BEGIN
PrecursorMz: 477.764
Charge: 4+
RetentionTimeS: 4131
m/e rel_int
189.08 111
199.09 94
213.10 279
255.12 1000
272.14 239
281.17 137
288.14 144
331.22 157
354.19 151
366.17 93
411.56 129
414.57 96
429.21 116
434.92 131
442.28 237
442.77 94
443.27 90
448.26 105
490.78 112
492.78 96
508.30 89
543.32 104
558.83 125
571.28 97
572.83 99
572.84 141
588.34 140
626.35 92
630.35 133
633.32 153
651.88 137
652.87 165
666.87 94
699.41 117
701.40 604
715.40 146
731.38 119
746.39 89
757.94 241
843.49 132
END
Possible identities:
#1 DRVVTKSTRTWVLPSY, probability 80%
Annotated peaks: y3 at 366.17; b10^2 at 572.83; b6 at 699.41; b12^2 at 715.40; y6-H2O at 746.39

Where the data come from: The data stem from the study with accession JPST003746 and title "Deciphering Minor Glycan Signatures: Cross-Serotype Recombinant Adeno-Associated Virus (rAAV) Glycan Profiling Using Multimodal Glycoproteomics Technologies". Proteolysis was carried out with Asp-N. Instrument | timsTOF fleX MALDI-2.